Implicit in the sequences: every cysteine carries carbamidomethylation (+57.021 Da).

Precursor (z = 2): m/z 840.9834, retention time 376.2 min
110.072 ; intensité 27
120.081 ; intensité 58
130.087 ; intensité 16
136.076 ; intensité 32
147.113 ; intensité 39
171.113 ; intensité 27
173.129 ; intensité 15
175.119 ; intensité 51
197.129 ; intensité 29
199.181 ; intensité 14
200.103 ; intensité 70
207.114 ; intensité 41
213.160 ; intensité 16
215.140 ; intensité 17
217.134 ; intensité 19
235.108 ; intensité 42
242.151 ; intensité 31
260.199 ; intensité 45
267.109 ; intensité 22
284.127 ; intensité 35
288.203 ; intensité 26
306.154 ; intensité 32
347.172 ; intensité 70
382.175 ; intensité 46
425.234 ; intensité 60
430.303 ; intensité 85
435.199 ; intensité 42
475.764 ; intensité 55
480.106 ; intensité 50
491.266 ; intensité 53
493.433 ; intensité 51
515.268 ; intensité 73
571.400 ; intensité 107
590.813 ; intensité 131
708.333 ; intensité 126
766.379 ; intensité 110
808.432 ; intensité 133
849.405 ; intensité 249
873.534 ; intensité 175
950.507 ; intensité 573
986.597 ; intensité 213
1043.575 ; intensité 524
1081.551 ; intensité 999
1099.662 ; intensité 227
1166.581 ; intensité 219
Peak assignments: 147.11 is y1 +K, 260.20 is y2 +L, 430.30 is y4 +AV, 873.53 is y9, 986.60 is y10 +I, 808.43 is b7, 950.51 is b9 +AA, 475.76 is b9++, 1081.55 is b10 +M, 590.81 is b11++ +V, 130.09 is y1-NH3, 217.13 is a2, 171.11 is int VA, 213.16 is int VL, 242.15 is int VAA, 267.11 is int HE, 306.15 is int PAH, 435.20 is int PAHE, 110.07 is H immonium, 120.08 is F immonium
Candidates:
1. FPAHELIAAMVAAVLK	almost certain
Error: +5.3 ppm; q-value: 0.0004; Order not fixed by the main ion series: F1-L6, A13-V14

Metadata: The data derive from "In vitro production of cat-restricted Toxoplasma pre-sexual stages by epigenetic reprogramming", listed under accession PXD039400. Species listed for the study: Homo sapiens and Toxoplasma gondii RH. Infected human fibroblasts were lysed in cell lysis buffer. Proteins were stacked on a NuPAGE gel and digested in-gel with trypsin. NanoLC-MS/MS used a 200 cm µPAC column, a 360-min gradient and a Q Exactive HF. Sample details: strain: RH AP2XII-1 mAID / AP2XI-2 mAID; material: infected human foreskin fibroblast cells; genotype: AP2XII-1 and AP2XI-2 conditional double knockdown (auxin-inducible degron); treatment: indole-3-acetic acid (AP2 depletion); time: 48 h; medium: DMEM with 10% fetal bovine serum. enzyme=trypsin. Instrument = Q Exactive HF.